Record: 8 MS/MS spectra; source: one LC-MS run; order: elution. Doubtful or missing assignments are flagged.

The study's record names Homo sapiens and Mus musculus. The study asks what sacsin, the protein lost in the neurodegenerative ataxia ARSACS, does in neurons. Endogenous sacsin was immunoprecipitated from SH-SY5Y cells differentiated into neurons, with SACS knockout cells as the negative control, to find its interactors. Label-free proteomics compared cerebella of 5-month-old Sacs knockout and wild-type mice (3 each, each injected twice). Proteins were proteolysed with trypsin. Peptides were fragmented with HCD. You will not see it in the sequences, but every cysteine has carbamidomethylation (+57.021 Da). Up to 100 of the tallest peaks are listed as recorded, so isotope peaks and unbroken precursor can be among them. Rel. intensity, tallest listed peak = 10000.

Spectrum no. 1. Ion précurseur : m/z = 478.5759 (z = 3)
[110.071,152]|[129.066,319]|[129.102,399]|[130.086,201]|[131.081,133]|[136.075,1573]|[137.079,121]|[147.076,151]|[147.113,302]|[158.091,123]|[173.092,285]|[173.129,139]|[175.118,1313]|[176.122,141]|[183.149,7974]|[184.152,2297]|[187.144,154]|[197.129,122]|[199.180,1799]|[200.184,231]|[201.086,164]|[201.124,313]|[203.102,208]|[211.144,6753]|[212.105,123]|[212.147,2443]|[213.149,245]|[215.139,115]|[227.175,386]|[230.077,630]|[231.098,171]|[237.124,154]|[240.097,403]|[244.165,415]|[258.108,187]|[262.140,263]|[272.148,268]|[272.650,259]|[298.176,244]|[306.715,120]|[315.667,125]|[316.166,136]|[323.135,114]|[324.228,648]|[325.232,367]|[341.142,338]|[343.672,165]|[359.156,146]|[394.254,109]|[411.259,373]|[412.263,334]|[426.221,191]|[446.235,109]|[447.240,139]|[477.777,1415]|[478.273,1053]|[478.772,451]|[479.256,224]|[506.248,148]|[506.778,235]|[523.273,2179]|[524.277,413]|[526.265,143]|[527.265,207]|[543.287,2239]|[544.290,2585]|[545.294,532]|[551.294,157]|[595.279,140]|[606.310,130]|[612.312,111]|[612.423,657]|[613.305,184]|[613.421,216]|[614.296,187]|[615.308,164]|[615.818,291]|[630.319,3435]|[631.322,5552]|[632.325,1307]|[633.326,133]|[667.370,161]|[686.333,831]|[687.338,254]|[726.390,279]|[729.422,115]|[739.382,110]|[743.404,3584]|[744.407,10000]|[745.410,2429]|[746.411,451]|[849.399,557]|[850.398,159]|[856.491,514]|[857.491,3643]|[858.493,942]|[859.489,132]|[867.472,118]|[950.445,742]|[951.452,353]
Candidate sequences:
1. LIEQTYYPNHR: good
PTMs: none; Bond coverage: 7 of 10
What each peak is: y4 (523.273), a2 (199.180), Imm-Y (136.075), y1 (175.118), y5 (686.333), y7 (950.445), y6 (849.399), y4 M+1 (524.277), b2 (227.175), y7 M+1 (951.452), EQT-H2O internal (341.142), y4++ (262.140), y5 M+1 (687.338), a2 M+1 (200.184), y3 (426.221), y5++ (343.672), y6 M+1 (850.398), Imm-H (110.071), y4-NH3 (506.248), EQT internal (359.156), y1 M+1 (176.122), y9-H2O++ (595.279), y1-NH3 (158.091), Imm-Y M+1 (137.079)

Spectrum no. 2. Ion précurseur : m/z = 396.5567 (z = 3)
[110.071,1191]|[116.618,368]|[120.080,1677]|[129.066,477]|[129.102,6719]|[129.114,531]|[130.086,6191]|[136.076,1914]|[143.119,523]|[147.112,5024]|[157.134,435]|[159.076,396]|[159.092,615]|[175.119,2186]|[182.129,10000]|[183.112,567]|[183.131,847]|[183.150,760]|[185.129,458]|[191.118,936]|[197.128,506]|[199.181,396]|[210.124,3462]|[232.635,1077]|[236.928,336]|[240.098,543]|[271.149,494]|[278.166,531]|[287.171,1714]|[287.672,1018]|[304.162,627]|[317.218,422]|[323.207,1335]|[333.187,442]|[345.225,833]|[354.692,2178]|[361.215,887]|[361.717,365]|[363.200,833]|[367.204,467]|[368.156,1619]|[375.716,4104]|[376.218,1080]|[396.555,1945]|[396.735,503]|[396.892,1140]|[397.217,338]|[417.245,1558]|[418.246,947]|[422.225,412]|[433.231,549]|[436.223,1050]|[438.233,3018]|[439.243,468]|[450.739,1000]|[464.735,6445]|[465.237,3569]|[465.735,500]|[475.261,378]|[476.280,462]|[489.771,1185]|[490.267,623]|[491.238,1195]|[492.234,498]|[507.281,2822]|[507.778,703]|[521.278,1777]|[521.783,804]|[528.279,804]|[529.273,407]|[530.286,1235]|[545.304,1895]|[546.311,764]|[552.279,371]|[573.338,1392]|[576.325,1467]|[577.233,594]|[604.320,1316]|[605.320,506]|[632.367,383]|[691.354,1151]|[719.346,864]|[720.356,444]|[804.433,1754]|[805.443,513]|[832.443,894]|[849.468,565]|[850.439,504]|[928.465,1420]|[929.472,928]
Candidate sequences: not identified

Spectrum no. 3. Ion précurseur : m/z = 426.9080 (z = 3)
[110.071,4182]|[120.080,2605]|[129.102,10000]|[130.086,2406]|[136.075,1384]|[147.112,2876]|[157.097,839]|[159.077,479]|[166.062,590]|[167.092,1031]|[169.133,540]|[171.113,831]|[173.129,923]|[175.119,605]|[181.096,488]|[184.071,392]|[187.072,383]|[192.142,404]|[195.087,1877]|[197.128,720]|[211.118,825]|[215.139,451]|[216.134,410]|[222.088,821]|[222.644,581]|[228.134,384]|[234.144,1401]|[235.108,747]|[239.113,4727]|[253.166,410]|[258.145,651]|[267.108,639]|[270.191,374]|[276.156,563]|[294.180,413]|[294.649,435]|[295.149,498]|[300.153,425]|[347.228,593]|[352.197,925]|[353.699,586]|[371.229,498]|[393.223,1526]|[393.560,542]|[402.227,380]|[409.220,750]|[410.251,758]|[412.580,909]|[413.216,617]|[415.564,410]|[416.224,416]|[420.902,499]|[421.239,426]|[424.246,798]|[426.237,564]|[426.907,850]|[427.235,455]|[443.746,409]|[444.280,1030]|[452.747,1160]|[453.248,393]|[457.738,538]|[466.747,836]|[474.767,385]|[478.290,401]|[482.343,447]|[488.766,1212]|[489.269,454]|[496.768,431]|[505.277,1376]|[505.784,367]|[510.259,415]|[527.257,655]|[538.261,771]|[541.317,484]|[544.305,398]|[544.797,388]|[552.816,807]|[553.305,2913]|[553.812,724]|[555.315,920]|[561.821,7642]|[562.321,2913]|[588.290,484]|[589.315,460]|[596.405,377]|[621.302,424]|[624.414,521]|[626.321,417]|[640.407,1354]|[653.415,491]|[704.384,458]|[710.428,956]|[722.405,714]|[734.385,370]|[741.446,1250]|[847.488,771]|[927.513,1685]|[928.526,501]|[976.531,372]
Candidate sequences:
1. THLGETLT(-18.01)PLSK: fair
2. THLGET(-18.01)LTPLSK: speculative
The peaks do not settle the modification site.
What each peak is for the first candidate: y1-H2O (129.102), b2 (239.113), Imm-H (110.071), y1 (147.112), y1-NH3 (130.086), y9 (927.513), y11+++ (393.223), y2 (234.144), y6 (640.407), y7 (741.446), y4 (444.280), b3 (352.197), p+++ (426.907), b9++ (466.747), a2 (211.118), b5 (538.261), b4 (409.220), y3 (347.228), y4++ (222.644), y11+++ M+1 (393.560), b9-H2O++ (457.738), p-H2O+++ (420.902), y7++ (371.229), p-H2O+++ M+1 (421.239), LGE internal (300.153), b6-H2O (621.302), LT(-18.01)P internal (294.180), y2-H2O (216.134), b7-H2O (734.385)

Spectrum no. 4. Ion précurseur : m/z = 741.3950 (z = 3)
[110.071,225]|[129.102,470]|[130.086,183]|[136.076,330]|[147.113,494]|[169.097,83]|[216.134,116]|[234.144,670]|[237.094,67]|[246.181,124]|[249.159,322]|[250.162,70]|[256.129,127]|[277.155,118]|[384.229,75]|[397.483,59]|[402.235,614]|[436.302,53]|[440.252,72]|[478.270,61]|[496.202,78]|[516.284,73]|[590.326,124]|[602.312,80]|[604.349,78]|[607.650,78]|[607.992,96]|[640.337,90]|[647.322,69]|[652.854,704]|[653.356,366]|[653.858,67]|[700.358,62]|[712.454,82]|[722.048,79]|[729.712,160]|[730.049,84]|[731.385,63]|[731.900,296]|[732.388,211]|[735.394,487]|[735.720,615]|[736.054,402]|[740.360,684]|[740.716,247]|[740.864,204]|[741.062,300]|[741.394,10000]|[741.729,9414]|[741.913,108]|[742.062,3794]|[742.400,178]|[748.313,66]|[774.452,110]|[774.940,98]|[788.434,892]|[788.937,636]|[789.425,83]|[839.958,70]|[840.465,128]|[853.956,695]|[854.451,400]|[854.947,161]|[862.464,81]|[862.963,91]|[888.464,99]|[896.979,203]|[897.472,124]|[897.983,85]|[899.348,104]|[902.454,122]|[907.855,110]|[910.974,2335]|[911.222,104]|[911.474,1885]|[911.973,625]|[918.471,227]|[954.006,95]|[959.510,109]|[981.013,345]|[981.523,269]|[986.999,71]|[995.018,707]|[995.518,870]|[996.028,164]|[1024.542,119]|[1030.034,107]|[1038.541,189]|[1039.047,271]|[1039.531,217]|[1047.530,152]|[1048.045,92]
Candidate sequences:
1. PSNPIRRPISADSAIMNPASK: good
PTMs: none; Bond coverage: 8 of 20
What each peak is: p+++ (741.394), p+++ M+1 (741.729), p+++ M+2 (742.062), b17++ (910.974), b17++ M+1 (911.474), b15++ (788.434), b19++ M+1 (995.518), b19++ (995.018), b12++ (652.854), b16++ (853.956), y2 (234.144), b15++ M+1 (788.937), b17++ M+2 (911.973), y4 (402.235), y1 (147.113), p-H2O+++ (735.394), y1-H2O (129.102), b16++ M+1 (854.451), b12++ M+1 (653.356), b14++ (731.900), b20++ M+1 (1039.047), y9 (918.471), b20++ (1038.541), y1-NH3 (130.086), p+++ M+3 (742.400), b19++ M+2 (996.028), b16++ M+2 (854.947), PAS internal (256.129), b17-NH3++ (902.454), y2-H2O (216.134), b18++ (959.510), b20-NH3++ (1030.034), y18-NH3++ (954.006), PA internal (169.097), y4-H2O (384.229), y5 (516.284), y6 (647.322), b12++ M+2 (653.858)

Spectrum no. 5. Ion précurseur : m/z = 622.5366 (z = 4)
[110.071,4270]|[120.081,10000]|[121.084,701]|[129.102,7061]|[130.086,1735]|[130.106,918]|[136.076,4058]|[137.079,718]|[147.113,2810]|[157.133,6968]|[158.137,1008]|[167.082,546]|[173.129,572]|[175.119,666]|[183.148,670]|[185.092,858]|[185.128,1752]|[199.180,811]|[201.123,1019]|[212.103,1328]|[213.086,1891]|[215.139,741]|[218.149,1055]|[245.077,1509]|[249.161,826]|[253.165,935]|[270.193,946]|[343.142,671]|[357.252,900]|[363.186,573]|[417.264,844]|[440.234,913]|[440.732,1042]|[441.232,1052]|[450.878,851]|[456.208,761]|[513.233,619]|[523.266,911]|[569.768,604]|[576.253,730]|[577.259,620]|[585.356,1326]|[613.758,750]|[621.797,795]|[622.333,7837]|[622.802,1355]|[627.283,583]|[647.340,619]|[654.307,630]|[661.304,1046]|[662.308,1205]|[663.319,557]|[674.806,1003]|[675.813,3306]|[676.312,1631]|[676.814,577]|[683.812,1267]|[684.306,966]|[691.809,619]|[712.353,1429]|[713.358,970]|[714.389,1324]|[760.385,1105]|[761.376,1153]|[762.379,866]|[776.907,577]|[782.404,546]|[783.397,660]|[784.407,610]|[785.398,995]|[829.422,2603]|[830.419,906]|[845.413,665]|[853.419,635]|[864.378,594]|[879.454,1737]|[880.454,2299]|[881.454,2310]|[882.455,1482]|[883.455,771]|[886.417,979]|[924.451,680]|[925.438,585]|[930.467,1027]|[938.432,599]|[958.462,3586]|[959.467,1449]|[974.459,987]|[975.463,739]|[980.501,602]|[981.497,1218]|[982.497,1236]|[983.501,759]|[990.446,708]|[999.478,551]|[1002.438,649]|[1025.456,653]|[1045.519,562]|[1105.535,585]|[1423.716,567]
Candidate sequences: no confident match

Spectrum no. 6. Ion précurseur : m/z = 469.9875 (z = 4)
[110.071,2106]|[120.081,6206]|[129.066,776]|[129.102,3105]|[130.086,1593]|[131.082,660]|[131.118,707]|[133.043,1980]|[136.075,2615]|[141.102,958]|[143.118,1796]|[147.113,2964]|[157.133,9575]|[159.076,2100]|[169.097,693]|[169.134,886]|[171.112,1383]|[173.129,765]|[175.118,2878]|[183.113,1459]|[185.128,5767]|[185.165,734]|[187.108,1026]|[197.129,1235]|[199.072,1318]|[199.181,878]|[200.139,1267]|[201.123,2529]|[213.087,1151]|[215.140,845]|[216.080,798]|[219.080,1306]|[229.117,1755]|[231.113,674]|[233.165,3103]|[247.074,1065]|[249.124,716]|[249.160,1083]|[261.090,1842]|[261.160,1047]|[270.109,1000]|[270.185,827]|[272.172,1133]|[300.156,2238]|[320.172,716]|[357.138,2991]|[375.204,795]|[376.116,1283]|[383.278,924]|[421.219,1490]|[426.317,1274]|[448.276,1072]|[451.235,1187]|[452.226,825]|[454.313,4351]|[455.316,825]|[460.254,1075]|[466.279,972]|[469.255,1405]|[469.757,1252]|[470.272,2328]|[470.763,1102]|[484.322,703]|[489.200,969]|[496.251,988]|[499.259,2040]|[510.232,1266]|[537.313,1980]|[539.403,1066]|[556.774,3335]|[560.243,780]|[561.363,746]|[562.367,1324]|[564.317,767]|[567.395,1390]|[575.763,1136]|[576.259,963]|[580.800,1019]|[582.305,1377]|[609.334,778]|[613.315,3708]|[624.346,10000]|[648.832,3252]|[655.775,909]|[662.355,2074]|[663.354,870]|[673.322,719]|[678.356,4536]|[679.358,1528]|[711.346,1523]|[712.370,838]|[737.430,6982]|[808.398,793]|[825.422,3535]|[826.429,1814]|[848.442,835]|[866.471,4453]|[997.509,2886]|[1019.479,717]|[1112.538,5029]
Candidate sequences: none found

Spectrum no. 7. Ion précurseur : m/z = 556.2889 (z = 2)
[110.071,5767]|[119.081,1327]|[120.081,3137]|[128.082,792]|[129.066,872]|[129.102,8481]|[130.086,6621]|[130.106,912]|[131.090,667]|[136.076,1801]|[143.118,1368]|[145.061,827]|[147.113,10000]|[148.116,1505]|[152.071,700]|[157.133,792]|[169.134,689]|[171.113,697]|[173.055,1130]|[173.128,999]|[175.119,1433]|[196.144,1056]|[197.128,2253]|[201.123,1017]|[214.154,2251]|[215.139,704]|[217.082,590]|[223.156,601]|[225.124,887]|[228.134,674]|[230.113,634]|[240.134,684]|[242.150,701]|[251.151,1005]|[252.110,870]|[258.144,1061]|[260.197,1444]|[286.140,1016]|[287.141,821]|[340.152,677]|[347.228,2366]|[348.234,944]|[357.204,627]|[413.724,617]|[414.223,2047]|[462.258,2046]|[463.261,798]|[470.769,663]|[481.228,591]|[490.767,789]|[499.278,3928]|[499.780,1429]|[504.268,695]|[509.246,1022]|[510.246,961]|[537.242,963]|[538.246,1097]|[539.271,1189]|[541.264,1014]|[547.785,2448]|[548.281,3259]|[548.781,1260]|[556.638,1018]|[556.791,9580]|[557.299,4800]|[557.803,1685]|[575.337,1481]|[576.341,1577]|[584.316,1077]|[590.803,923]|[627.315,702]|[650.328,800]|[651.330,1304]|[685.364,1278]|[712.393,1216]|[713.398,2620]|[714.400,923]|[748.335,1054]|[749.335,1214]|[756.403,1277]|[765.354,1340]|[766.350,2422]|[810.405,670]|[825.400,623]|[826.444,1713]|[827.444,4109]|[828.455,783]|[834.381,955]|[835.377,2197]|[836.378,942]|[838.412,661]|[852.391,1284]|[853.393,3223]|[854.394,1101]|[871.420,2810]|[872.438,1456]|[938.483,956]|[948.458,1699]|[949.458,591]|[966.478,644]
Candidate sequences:
1. DGLNHLDSLK: firm
PTMs: none; Bond coverage: 8 of 9
What each peak is: y1 (147.113), y1-H2O (129.102), y1-NH3 (130.086), Imm-H (110.071), p-NH3++ M+1 (548.281), p-NH3++ (547.785), y3 (347.228), y4 (462.258), y7 (826.444), b9-NH3 (948.458), y1 M+1 (148.116), y5 (575.337), y2 (260.197), b7 (765.354), b8 (852.391), p-NH3++ M+2 (548.781), y6 (712.393), b2 (173.055), a3 (258.144), b7-NH3 (748.335), a5 (509.246), b3 (286.140), b5 (537.242), b8-H2O (834.381), y3 M+1 (348.234), y1-H2O M+1 (130.106), a2 (145.061), b6 (650.328), y4 M+1 (463.261), y1-NH3 M+1 (131.090), y7++ (413.724), b9-NH3 M+1 (949.458)

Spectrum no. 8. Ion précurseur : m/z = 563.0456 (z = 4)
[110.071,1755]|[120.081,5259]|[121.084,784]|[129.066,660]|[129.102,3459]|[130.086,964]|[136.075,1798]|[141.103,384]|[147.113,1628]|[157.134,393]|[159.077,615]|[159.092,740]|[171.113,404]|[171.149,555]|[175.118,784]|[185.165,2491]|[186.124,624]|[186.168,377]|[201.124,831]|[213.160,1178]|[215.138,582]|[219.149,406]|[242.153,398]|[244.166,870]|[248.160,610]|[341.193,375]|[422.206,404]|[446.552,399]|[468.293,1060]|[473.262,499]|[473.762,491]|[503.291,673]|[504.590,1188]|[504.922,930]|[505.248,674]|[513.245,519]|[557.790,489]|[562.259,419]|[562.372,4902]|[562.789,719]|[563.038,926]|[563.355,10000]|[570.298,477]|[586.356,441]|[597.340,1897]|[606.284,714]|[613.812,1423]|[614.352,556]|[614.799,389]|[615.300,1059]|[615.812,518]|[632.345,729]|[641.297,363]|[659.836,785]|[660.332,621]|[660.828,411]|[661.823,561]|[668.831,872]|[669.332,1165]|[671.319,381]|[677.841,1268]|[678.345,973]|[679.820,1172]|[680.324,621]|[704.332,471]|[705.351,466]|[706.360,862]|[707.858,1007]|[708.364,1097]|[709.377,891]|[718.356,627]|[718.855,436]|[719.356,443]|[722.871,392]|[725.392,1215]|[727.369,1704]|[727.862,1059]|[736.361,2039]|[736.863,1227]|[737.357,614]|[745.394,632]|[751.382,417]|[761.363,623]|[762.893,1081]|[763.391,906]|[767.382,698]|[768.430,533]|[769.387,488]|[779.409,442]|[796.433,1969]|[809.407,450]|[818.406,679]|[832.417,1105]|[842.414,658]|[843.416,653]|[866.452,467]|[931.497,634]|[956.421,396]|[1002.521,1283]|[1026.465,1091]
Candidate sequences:
1. (+27.99)-LRGIEQAVQSHAVAEEEARK: fair
What each peak is: y1-H2O (129.102), b7 (796.433), b5 (597.340), Imm-H (110.071), y13++ (727.369), y1 (147.113), y11++ (613.812), y9 (1002.521), y12++ (677.841), b6 (725.392), y12-NH3++ (669.332), y7 (832.417), b6-NH3 (708.364), y14++ (762.893), b4 (468.293), y5-NH3 (615.300), y12++ M+1 (678.345), y1-NH3 (130.086), y14++ M+1 (763.391), b13++ (709.377), y12-H2O++ (668.831), b12++ (659.836), y5 (632.345), y15-NH3++ (818.406), y4 (503.291), y8 (931.497), y13-H2O++ (718.356), b12++ M+1 (660.332), b11-NH3++ (615.812), b13+++ (473.262), y10++ (570.298), b15++ (809.407), y13-H2O++ M+2 (719.356), b7-NH3 (779.409), y13-H2O++ M+1 (718.855), b12++ M+2 (660.828), AVA internal (242.153)